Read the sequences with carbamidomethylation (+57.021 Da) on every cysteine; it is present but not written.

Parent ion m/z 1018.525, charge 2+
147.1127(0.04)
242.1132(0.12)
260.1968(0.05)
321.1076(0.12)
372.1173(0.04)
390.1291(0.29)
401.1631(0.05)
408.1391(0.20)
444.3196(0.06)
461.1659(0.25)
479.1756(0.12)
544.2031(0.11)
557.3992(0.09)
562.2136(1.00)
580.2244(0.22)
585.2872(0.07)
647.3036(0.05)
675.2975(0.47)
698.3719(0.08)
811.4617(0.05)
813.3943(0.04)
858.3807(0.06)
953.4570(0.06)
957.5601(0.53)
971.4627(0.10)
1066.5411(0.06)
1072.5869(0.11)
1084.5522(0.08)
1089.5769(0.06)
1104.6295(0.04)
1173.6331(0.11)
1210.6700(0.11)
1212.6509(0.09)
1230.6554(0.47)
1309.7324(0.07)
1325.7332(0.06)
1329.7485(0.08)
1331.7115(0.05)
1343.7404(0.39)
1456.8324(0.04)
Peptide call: (fo)-EYSATIIGTDPSTDLALIK
Confidence in the match: fairly confident
Other candidates: nothing close
Modifications: formylation on the N-terminus | Explained intensity: 79% | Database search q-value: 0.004 | Protein: Probable periplasmic serine endoprotease DegP-like (htrA, D8DWJ3) | Taxon: Segatella baroniae | Measured neutral mass: 2035.035 Da
Assignments:
147.1127,y_1
260.1968,y_2
321.1076,b_2
390.1291,b_3-H2O
401.1631,internal-TDPS
408.1391,b_3
444.3196,y_4
461.1659,b_4-H2O
479.1756,b_4
557.3992,y_5
562.2136,b_5-H2O
580.2244,b_5
585.2872,internal-PSTDLA
675.2975,b_6-H2O
957.5601,y_9
1072.5869,y_10
1173.6331,y_11
1212.6509,y_12-H2O
1230.6554,y_12
1325.7332,y_13-H2O
1343.7404,y_13
1456.8324,y_14

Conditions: Species: Segatella baroniae B14. Experimental condition: strain: B14; material: cells; medium: M2-B. The digest was prepared with trypsin. Precursors were fragmented using HCD; instrument: Q Exactive HF.